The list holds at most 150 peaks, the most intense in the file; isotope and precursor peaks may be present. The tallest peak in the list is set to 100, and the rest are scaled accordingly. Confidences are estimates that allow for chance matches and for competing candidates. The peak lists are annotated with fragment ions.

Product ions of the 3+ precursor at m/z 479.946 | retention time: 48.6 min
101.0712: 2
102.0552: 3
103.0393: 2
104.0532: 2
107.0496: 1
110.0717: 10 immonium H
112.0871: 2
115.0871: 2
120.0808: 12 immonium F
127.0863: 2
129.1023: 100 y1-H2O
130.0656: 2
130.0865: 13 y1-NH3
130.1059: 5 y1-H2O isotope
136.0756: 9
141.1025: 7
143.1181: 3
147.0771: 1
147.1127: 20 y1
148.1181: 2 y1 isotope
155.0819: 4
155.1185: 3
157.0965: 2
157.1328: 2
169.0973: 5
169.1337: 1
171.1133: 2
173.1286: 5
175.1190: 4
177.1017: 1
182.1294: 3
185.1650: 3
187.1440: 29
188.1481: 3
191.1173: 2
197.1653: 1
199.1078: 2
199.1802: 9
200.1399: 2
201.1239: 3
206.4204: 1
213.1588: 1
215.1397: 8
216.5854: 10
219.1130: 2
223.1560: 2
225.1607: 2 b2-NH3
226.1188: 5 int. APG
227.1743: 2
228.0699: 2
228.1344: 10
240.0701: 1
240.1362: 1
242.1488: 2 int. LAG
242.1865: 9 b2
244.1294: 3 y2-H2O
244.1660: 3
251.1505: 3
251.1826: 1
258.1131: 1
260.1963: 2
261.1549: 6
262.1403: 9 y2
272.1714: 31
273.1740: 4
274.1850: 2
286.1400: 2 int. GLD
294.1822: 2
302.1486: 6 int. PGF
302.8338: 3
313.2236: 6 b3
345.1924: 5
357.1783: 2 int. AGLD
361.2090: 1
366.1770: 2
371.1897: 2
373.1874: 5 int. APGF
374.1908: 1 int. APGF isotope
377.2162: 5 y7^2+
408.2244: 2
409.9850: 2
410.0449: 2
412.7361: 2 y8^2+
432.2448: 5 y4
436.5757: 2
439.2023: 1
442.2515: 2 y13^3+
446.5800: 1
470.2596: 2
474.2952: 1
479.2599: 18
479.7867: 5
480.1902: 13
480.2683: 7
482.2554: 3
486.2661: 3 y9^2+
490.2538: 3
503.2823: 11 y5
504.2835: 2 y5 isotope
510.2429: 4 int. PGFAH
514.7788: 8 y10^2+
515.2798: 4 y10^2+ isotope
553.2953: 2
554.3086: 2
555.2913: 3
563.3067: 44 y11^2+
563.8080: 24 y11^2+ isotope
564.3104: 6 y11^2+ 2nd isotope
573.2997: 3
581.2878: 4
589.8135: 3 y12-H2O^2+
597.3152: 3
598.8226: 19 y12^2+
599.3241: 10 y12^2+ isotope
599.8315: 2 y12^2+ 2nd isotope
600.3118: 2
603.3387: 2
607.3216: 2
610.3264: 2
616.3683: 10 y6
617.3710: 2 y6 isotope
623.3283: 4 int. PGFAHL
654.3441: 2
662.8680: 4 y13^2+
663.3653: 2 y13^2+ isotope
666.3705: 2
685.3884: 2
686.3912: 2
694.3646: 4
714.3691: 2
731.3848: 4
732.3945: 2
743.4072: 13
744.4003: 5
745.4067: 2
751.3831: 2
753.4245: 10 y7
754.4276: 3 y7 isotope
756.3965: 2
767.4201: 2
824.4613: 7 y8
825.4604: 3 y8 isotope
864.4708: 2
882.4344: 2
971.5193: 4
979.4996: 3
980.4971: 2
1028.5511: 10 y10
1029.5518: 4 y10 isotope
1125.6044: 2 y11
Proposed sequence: IKAPGFAHLAGLDK (confidence 99%)
Explained intensity: 53%
Cleavages seen: 12 of 13
Precursor neutral mass: 1436.816 Da
Stretches of unproven order: G11-L12

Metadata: The sample material stems from Mus musculus. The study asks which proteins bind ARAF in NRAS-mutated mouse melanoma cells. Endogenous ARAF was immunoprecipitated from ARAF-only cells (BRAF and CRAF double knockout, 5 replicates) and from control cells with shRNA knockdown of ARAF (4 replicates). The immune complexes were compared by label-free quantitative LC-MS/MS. The sample: strain: NRAS-mutated mouse melanoma cells; material: cultured melanoma cells; medium: HAM F-12 with 10% fetal bovine serum; extract: anti-ARAF immunoprecipitation, on-bead tryptic digest. The proteins were cleaved with trypsin. Run on Q Exactive HF-X, fragmented with HCD.